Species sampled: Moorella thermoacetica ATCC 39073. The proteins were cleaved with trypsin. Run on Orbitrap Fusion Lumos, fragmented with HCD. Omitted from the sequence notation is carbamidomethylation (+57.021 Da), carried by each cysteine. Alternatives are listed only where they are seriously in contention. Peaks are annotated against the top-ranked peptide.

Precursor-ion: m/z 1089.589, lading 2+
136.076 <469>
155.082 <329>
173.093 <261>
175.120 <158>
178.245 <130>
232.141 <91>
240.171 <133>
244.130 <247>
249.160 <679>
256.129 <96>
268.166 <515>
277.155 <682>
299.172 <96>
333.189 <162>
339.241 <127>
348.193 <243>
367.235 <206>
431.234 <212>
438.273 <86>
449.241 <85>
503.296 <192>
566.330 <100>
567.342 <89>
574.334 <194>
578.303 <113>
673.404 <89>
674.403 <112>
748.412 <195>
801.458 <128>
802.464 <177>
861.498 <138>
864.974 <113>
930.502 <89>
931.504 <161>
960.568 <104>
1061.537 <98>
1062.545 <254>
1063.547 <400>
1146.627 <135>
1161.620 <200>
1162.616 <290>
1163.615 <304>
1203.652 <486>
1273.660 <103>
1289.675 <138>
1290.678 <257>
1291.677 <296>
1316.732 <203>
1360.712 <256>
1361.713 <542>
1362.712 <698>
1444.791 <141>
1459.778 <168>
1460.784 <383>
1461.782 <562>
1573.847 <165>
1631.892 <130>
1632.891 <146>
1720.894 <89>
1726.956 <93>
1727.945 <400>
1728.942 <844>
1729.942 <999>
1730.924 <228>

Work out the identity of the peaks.
* 1729.94 = b17-H2O
* 1203.65 = y12
* 155.08 = b2-H2O
* 173.09 = b2
* 244.13 = b3
* 1730.92 = b17-NH3
* 431.23 = y4
* 1316.73 = y13
* 748.41 = y7
* 1573.85 = y15
* 175.12 = y1
* 1444.79 = y14
* 861.50 = y8
* 1146.63 = y11
* 578.30 = y5
* 960.57 = y9
* 299.17 = int. QLG
* 1720.89 = y16

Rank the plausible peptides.
  TAAITFEQLGGEVLGLFGQAR (prob. 90%)

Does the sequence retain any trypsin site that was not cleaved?
There are none.

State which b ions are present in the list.
b2 and b3.

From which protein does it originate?
Cysteine--tRNA ligase (cysS, Q2RFM3), residues 399 to 419; number of other genes with the same peptide: 1.